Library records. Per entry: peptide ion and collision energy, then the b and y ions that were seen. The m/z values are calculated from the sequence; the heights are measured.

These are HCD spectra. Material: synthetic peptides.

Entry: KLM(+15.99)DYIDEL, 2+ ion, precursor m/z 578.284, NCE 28
    132.102;56 (y1)
    261.145;6 (y2)
    334.160;1 (b5^2+)
    376.171;7 (y3)
    389.222;12 (b3)
    390.702;2 (b6^2+)
    448.215;3 (b7^2+)
    504.249;10 (b4)
    667.312;48 (b5)
    780.396;59 (b6)
    895.423;100 (b7)
    1024.466;71 (b8)

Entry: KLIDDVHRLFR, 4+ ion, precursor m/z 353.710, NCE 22
    175.119;3 (y1)
    242.186;2 (b2)
    243.482;12 (y5^3+)
    276.505;97 (y6^3+)
    296.190;7 (y4^2+)
    314.847;10 (y7^3+)
    322.187;1 (y2)
    353.189;4 (y8^3+)
    355.270;5 (b3)
    364.719;100 (y5^2+)
    390.884;15 (y9^3+)
    414.254;17 (y6^2+)
    428.579;16 (y10^3+)
    435.271;3 (y3)
    470.297;6 (b4)
    471.767;23 (y7^2+)
    529.281;98 (y8^2+)
    585.324;27 (b5)
    585.823;34 (y9^2+)

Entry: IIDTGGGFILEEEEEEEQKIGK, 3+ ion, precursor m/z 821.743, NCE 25
    147.113;1 (y1)
    204.134;8 (y2)
    227.175;41 (b2)
    317.218;5 (y3)
    342.202;14 (b3)
    443.250;6 (b4)
    445.313;2 (y4)
    500.271;2 (b5)
    557.293;1 (b6)
    573.372;2 (y5)
    609.796;1 (y10^2+)
    614.314;1 (b7)
    702.414;2 (y6)
    738.839;1 (y12^2+)
    761.383;3 (b8)
    795.381;3 (y13^2+)
    831.457;2 (y7)
    851.923;3 (y14^2+)
    925.457;3 (y15^2+)
    953.968;5 (y16^2+)
    960.500;3 (y8)
    982.478;11 (y17^2+)
    1010.989;26 (y18^2+)
    1061.513;23 (y19^2+)
    1089.542;2 (y9)
    1119.026;100 (y20^2+)
    1175.568;10 (y21^2+)
    1218.585;2 (y10)
    1347.627;4 (y11)
    1476.670;4 (y12)
    1589.754;3 (y13)

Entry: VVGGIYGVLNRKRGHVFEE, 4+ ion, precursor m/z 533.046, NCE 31
    148.060;47 (y1)
    199.144;90 (b2)
    256.166;4 (b3)
    313.187;2 (b4)
    424.171;9 (y3)
    426.271;1 (b5)
    495.276;1 (y12^3+)
    514.283;2 (y13^3+)
    523.240;1 (y4)
    568.637;22 (y14^3+)
    579.312;1 (y9^2+)
    589.334;1 (b6)
    606.332;10 (y15^3+)
    618.360;1 (b17^3+)
    625.339;11 (y16^3+)
    636.334;4 (y10^2+)
    644.346;100 (y17^3+)
    677.369;20 (y18^3+)
    692.876;12 (y11^2+)
    717.320;1 (y6)
    742.410;7 (y12^2+)
    745.424;1 (b8)
    770.921;71 (y13^2+)
    803.968;3 (b15^2+)
    852.452;95 (y14^2+)
    908.995;4 (y15^2+)
    937.505;8 (y16^2+)
    966.016;22 (y17^2+)

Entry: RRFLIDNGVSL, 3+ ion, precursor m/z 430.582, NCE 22
    132.102;25 (y1)
    219.134;41 (y2)
    318.202;1 (y3)
    401.240;12 (b6^2+)
    458.262;2 (b7^2+)
    486.772;34 (b8^2+)
    536.307;100 (b9^2+)
    579.823;51 (b10^2+)

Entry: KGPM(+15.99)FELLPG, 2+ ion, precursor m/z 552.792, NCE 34
    173.092;100 (y2)
    186.124;1 (b2)
    286.176;2 (y3)
    353.665;1 (b6^2+)
    430.212;1 (b4)
    528.303;1 (y5)
    577.280;1 (b5)
    706.323;5 (b6)
    819.407;12 (b7)
    932.491;16 (b8)

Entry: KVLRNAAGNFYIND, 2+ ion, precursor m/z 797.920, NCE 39
    134.045;8 (y1)
    228.171;6 (b2)
    248.088;59 (y2)
    341.255;3 (b3)
    361.172;7 (y3)
    377.240;7 (b7^2+)
    405.751;12 (b8^2+)
    462.772;77 (b9^2+)
    497.356;15 (b4)
    536.307;29 (b10^2+)
    611.399;11 (b5)
    617.838;3 (b11^2+)
    682.436;13 (b6)
    753.473;15 (b7)
    810.494;23 (b8)
    924.537;100 (b9)
    1071.606;36 (b10)
    1234.669;19 (b11)

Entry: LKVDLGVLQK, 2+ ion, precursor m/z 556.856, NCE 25
    147.113;7 (y1)
    242.186;46 (b2)
    275.171;5 (y2)
    341.255;13 (b3)
    388.255;8 (y3)
    419.773;1 (b8^2+)
    436.266;1 (y8^2+)
    456.282;9 (b4)
    483.803;1 (b9^2+)
    487.324;2 (y4)
    500.314;40 (y9^2+)
    544.345;17 (y5)
    569.366;7 (b5)
    626.387;1 (b6)
    657.429;15 (y6)
    725.456;6 (b7)
    772.456;33 (y7)
    838.540;6 (b8)
    871.525;100 (y8)
    966.598;6 (b9)
    999.620;2 (y9)

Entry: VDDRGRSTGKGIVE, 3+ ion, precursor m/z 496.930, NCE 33
    148.060;81 (y1)
    215.103;4 (b2)
    247.129;54 (y2)
    330.130;1 (b3)
    350.180;5 (b6^2+)
    393.696;2 (b7^2+)
    472.731;2 (b9^2+)
    486.231;2 (b4)
    536.778;22 (b10^2+)
    565.289;54 (b11^2+)
    580.331;1 (y11^2+)
    621.831;100 (b12^2+)
    637.844;5 (y12^2+)
    671.365;36 (b13^2+)
    695.358;3 (y13^2+)

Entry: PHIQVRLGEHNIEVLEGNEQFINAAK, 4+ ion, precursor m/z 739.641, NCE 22
    147.113;13 (y1)
    218.150;13 (y2)
    235.119;7 (b2)
    289.187;11 (y3)
    332.195;4 (y6^2+)
    396.224;4 (y7^2+)
    403.230;35 (y4)
    460.745;3 (y8^2+)
    465.593;7 (b12^3+)
    508.607;54 (b13^3+)
    516.314;34 (y5)
    517.767;8 (y9^2+)
    541.630;81 (b14^3+)
    546.278;11 (y10^2+)
    579.325;43 (b15^3+)
    584.323;3 (b10^2+)
    610.799;7 (y11^2+)
    622.339;83 (b16^3+)
    641.344;43 (b11^2+)
    641.346;43 (b17^3+)
    663.382;59 (y6)
    667.341;7 (y12^2+)
    679.361;28 (b18^3+)
    697.886;13 (b12^2+)
    716.875;4 (y13^2+)
    722.375;76 (b19^3+)
    762.408;43 (b13^2+)
    765.061;43 (b20^3+)
    791.441;43 (y7)
    811.942;100 (b14^2+)
    814.084;36 (b21^3+)
    851.778;8 (b22^3+)
    868.484;50 (b15^2+)
    889.793;7 (b23^3+)
    907.815;4 (y24^3+)
    913.472;18 (b24^3+)
    920.484;20 (y8)
    933.005;60 (b16^2+)
    937.151;5 (b25^3+)
    961.516;32 (b17^2+)
    1018.537;27 (b18^2+)
    1034.526;14 (y9)
    1083.059;15 (b19^2+)
    1091.548;39 (y10)
    1147.088;10 (b20^2+)
    1220.591;24 (y11)
    1333.675;5 (y12)

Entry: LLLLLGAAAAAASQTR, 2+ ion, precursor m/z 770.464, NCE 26
    175.119;6 (y1)
    227.175;23 (b2)
    276.167;2 (y2)
    340.259;43 (b3)
    453.344;36 (b4)
    491.257;13 (y4)
    562.294;15 (y5)
    566.428;11 (b5)
    623.449;3 (b6)
    633.331;25 (y6)
    657.380;3 (y14^2+)
    694.486;3 (b7)
    704.369;34 (y7)
    765.523;11 (b8)
    775.406;37 (y8)
    836.560;12 (b9)
    846.443;33 (y9)
    907.598;3 (b10)
    917.480;21 (y10)
    974.501;100 (y11)
    978.635;2 (b11)
    1087.585;36 (y12)
    1200.670;9 (y13)

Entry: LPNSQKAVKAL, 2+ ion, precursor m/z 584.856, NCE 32
    132.102;5 (y1)
    203.139;13 (y2)
    211.144;9 (b2)
    325.187;3 (b3)
    331.234;19 (y3)
    370.208;1 (b7^2+)
    412.219;2 (b4)
    419.743;1 (b8^2+)
    422.766;1 (y8^2+)
    430.302;3 (y4)
    479.788;8 (y9^2+)
    483.790;19 (b9^2+)
    501.340;4 (y5)
    519.309;41 (b10^2+)
    528.314;100 (y10^2+)
    540.278;4 (b5)
    629.434;6 (y6)
    668.373;4 (b6)
    739.410;9 (b7)
    757.493;3 (y7)
    838.478;23 (b8)
    844.525;11 (y8)
    958.568;17 (y9)
    966.573;4 (b9)
    1037.610;1 (b10)
    1055.621;6 (y10)

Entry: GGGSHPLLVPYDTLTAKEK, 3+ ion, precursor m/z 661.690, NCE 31
    115.050;1 (b2)
    147.113;11 (y1)
    276.155;6 (y2)
    345.213;2 (y6^2+)
    360.195;5 (b8^2+)
    395.737;11 (y7^2+)
    396.163;17 (b5)
    404.250;7 (y3)
    409.730;5 (b9^2+)
    453.251;5 (y8^2+)
    458.256;9 (b10^2+)
    475.287;9 (y4)
    493.215;2 (b6)
    534.782;4 (y9^2+)
    539.788;2 (b11^2+)
    576.335;31 (y5)
    583.309;68 (y10^2+)
    597.301;2 (b12^2+)
    606.299;14 (b7)
    632.843;3 (y11^2+)
    647.825;5 (b13^2+)
    689.419;13 (y6)
    704.367;2 (b14^2+)
    719.383;73 (b8)
    754.891;1 (b15^2+)
    790.467;29 (y7)
    794.453;2 (y14^2+)
    818.452;100 (b9)
    854.457;2 (b17^2+)
    905.494;35 (y8)
    906.499;16 (y16^2+)
    915.505;2 (b10)
    918.978;2 (b18^2+)
    1068.557;20 (y9)
    1165.610;33 (y10)
    1193.595;4 (b12)
    1294.643;3 (b13)